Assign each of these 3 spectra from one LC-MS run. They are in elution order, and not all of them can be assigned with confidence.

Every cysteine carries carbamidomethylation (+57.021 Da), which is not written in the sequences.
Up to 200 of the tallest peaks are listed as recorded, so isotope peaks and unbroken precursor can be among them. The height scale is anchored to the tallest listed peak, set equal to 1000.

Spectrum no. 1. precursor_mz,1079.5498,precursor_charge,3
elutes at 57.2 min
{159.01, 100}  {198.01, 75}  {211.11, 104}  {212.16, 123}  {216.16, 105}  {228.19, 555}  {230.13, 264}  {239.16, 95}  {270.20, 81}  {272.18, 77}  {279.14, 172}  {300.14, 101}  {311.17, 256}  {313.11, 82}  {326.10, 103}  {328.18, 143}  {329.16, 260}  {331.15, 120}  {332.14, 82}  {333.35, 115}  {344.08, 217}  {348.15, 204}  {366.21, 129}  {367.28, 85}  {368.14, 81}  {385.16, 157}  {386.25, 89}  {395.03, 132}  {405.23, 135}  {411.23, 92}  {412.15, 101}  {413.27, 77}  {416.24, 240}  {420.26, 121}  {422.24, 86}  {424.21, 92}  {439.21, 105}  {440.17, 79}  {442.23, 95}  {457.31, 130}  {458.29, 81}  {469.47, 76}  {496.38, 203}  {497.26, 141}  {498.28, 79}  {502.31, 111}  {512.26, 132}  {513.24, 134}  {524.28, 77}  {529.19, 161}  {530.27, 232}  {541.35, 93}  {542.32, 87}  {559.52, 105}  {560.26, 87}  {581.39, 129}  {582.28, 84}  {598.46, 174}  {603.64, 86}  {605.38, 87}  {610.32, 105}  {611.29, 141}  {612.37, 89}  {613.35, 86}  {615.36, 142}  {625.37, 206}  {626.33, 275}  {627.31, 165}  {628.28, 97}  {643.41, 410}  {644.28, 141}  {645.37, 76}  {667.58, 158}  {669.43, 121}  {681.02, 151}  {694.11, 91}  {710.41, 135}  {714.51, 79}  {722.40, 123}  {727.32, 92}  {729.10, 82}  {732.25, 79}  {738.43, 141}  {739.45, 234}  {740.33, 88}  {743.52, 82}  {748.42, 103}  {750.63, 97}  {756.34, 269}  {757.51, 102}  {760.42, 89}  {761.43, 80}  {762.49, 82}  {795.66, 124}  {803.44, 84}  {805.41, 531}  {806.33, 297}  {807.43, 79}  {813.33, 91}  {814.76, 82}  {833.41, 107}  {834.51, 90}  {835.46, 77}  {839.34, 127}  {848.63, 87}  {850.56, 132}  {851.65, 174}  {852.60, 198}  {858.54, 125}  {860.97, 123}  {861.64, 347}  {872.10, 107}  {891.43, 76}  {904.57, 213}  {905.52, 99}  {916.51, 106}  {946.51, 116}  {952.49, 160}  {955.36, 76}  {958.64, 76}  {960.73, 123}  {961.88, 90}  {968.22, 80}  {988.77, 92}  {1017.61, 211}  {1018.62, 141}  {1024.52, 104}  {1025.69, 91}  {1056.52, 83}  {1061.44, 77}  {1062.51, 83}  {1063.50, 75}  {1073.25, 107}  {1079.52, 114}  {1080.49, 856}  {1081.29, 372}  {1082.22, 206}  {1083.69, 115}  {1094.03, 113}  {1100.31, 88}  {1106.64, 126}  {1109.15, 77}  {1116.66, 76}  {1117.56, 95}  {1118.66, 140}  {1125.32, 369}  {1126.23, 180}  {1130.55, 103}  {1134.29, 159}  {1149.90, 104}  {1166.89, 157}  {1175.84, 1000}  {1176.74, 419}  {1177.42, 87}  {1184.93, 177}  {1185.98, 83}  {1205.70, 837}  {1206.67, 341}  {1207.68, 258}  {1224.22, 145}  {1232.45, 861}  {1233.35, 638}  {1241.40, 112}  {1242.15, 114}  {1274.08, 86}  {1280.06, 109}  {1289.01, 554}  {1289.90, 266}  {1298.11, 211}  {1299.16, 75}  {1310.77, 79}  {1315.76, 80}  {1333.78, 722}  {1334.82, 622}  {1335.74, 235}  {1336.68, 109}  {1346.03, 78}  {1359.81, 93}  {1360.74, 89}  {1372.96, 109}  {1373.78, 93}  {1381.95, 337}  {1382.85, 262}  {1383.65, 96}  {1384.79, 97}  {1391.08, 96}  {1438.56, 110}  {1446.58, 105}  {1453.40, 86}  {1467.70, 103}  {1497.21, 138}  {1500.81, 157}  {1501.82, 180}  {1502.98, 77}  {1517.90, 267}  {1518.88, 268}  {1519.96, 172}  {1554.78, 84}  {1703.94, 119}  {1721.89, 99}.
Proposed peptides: not identified

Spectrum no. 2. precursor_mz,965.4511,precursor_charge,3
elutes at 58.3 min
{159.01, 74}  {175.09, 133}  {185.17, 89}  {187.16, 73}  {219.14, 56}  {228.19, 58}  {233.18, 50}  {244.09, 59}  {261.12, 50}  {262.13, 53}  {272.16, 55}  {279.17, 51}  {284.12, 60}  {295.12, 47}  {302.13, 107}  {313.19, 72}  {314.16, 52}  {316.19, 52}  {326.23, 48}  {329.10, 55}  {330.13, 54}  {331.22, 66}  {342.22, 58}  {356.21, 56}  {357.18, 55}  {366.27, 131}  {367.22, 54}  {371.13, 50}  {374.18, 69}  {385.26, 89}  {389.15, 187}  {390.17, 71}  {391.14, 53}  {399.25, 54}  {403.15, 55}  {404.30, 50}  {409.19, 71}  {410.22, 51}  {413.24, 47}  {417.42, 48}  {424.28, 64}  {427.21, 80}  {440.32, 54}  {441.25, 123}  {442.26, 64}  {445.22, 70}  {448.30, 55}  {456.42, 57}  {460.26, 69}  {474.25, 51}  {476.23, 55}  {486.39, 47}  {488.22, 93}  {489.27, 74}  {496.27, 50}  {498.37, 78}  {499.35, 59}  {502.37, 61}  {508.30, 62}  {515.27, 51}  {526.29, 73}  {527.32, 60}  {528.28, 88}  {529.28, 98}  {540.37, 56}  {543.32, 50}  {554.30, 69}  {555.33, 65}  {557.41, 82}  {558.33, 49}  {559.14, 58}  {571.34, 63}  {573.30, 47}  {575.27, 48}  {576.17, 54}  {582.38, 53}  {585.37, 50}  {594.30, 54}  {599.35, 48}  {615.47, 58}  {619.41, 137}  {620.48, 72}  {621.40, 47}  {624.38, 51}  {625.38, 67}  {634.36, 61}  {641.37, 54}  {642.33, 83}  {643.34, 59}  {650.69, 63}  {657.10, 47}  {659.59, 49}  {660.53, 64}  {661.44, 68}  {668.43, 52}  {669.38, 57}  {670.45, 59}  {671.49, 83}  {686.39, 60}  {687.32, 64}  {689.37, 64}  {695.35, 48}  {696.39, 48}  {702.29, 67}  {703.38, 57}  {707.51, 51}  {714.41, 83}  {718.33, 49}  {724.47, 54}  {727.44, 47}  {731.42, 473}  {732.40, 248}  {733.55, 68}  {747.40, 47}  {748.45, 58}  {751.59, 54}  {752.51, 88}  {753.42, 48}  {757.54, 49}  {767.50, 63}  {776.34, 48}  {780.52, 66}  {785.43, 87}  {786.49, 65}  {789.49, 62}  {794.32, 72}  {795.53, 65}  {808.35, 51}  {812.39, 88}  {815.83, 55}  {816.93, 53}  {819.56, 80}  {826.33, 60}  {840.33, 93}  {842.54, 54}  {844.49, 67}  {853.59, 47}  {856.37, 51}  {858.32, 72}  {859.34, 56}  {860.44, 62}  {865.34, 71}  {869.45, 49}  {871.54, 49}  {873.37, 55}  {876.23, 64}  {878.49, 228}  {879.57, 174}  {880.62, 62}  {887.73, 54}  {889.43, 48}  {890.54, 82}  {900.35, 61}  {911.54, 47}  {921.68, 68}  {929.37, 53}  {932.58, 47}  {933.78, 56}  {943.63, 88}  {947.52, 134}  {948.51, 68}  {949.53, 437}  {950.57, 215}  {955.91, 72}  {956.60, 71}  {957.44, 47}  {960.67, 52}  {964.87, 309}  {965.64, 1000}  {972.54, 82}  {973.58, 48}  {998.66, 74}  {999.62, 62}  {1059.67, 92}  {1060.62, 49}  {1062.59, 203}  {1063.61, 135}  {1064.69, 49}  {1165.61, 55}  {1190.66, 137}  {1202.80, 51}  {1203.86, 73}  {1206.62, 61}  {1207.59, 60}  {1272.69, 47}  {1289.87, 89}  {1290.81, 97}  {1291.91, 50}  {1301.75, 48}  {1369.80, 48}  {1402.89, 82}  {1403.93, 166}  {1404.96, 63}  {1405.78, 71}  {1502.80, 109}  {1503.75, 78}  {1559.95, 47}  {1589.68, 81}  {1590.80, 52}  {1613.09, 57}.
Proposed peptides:
#1 GEDVTASGGDGASTVSPSQQIAFPWSADR at M+1 (almost certain)
Chemical formula: C122H185N35O47; Protein: Uncharacterized protein (Tb07.27E10.650, Q57ZF6)
Peak labels: 175.09 -> y1; 187.16 -> b2; 272.16 -> y2-H2O; 284.12 -> b3-H2O; 302.13 -> b3; 448.30 -> y4; 573.30 -> b6; 634.36 -> y5; 642.33 -> b7-H2O; 714.41 -> y6-NH3; 731.42 -> y6; 732.40 -> y6 M+1; 860.44 -> y7-H2O; 878.49 -> y7; 889.43 -> b10; 949.53 -> y8; 950.57 -> y8 M+1; 1062.59 -> y9; 1063.61 -> y9 M+1; 1190.66 -> y10; 1405.78 -> y12; 1502.80 -> y13; 1503.75 -> y13 M+1

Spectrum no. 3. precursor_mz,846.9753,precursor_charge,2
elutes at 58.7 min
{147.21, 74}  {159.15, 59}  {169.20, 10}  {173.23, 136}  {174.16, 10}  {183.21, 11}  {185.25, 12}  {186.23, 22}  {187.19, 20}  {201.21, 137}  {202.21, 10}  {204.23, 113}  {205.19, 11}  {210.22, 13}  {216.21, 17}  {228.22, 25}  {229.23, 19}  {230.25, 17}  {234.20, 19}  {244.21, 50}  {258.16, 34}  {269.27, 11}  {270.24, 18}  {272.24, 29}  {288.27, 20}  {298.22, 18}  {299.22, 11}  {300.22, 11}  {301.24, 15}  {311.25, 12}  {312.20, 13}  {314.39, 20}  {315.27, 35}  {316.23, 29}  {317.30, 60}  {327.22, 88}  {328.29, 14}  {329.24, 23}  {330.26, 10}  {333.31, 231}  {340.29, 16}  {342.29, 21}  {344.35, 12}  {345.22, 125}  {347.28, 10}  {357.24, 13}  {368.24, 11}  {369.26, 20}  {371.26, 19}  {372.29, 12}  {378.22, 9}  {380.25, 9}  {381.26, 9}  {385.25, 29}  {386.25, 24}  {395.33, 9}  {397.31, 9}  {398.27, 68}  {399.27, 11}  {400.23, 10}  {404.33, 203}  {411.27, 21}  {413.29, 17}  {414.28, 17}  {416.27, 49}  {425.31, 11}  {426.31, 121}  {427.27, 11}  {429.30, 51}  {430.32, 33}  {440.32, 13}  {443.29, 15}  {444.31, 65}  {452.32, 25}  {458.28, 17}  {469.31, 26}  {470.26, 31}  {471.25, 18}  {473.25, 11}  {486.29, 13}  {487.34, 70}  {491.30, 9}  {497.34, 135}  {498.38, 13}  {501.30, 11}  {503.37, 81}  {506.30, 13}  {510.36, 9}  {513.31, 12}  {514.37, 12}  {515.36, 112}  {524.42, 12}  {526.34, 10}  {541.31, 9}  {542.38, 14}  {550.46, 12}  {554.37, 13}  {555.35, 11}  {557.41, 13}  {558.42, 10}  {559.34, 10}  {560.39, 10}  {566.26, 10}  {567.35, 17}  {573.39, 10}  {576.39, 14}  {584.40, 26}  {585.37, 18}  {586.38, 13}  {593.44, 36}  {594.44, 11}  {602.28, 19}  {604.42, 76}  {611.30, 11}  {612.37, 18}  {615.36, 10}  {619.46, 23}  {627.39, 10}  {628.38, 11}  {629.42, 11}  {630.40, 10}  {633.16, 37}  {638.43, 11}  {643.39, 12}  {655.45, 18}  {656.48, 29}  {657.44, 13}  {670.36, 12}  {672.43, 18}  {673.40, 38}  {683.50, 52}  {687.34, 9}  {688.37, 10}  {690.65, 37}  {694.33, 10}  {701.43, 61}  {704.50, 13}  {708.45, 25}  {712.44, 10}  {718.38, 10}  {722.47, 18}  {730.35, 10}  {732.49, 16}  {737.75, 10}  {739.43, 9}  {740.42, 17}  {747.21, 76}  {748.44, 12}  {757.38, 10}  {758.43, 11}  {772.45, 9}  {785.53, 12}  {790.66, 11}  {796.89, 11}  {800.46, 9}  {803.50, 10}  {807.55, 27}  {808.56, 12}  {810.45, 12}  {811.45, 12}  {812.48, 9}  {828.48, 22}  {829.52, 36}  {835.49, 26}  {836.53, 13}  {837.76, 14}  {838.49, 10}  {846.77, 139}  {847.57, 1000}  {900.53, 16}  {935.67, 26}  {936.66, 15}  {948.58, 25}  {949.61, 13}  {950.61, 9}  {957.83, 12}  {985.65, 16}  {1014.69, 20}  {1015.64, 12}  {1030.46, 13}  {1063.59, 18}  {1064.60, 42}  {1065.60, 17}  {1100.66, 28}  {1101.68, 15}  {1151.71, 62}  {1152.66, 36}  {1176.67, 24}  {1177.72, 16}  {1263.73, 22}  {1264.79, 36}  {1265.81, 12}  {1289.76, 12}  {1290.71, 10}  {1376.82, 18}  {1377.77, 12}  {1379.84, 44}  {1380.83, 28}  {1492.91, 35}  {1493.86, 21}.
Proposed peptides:
#1 TVIDLSEKVN[Deamidated]YLIGK (almost certain)
Chemical formula: C77H129N17O25; Protein: Retrotransposon hotspot (RHS) protein 1 (Tb927.5.295b, B2ZWB7)
Peak labels: 147.21 -> y1; 173.23 -> a2; 183.21 -> b2-H2O; 186.23 -> y2-H2O; 201.21 -> b2; 204.23 -> y2; 300.22 -> y3-NH3; 314.39 -> b3; 317.30 -> y3; 404.33 -> y7++; 411.27 -> b4-H2O; 429.30 -> b4; 514.37 -> a5; 524.42 -> b5-H2O; 542.38 -> b5; 593.44 -> y5; 594.44 -> y5 M+1; 633.16 -> y11++; 690.65 -> y12++; 708.45 -> y6; 740.42 -> b7-H2O; 747.21 -> y13++; 758.43 -> b7; 807.55 -> y7; 808.56 -> y7 M+1; 935.67 -> y8; 936.66 -> y8 M+1; 985.65 -> b9; 1064.60 -> y9; 1065.60 -> y9 M+1; 1100.66 -> b10; 1101.68 -> b10 M+1; 1151.71 -> y10; 1152.66 -> y10 M+1; 1263.73 -> b11; 1264.79 -> y11; 1265.81 -> y11 M+1; 1376.82 -> b12; 1377.77 -> b12 M+1; 1379.84 -> y12; 1380.83 -> y12 M+1; 1492.91 -> y13; 1493.86 -> y13 M+1

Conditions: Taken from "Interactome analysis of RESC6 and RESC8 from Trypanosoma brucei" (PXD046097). Sample organism: Trypanosoma brucei. Recorded for this sample: strain: procyclic form 29-13; material: mitochondrial extract; extract: streptavidin pulldown of biotinylated proteins; genotype: RESC6-TurboID, RESC14 RNAi. The protease here was trypsin. Peptides were fragmented with HCD and the spectra were recorded on Orbitrap Fusion Lumos. Fragment tolerance: 0.5 m/z.